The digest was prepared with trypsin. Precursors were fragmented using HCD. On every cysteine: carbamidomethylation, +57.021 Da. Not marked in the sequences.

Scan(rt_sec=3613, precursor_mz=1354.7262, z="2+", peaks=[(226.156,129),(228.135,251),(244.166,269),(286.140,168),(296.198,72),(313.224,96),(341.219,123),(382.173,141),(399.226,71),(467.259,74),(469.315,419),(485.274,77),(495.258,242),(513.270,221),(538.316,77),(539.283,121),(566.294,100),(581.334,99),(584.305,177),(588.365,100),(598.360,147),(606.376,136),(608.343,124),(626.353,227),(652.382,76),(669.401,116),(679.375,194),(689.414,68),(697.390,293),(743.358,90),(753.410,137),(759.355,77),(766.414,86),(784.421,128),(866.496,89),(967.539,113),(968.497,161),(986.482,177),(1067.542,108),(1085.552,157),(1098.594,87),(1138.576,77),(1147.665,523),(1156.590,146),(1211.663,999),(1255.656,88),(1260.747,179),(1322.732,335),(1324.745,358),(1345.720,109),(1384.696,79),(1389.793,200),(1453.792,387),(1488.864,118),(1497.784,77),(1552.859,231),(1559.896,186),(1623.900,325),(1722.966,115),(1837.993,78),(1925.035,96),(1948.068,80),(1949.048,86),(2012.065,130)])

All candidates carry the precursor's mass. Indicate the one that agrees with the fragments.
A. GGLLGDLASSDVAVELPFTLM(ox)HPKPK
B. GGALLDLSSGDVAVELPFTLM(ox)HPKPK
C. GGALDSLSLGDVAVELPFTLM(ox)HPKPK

Candidate A.

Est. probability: 99%
Annotation: 1211.663 y10, 1147.665 y10-CH4SO, 469.315 y4, 1453.792 y12, 1324.745 y11, 1322.732 parent-CH4SO++, 1623.900 y14, 697.390 b8, 244.166 y2, 228.135 b3, 495.258 b6-H2O, 1552.859 y13, 626.353 b7, 513.270 b6, 1389.793 y12-CH4SO, 679.375 b8-H2O, 1559.896 y14-CH4SO, 1260.747 y11-CH4SO, 986.482 b11, 286.140 int LGD, 1085.552 b12, 598.360 a7, 1156.590 b13, 753.410 y6, 606.376 y5, 2012.065 y18, 226.156 y2-H2O, 784.421 b9, 608.343 b7-H2O, 341.219 b4, 1488.864 y13-CH4SO, 1722.966 y15, 967.539 y8, 1345.720 parent-H2O++, 1067.542 b12-H2O, 1925.035 y17, 313.224 a4, 743.358 int PFTLM(ox)H, 866.496 y7, 1255.656 b14, 1098.594 y20++, 766.414 b9-H2O, 1948.068 y18-CH4SO, 1384.696 b15, 1837.993 y16, 485.274 a6, 1497.784 b16, 1138.576 b13-H2O, 399.226 int LLGD, 689.414 y6-CH4SO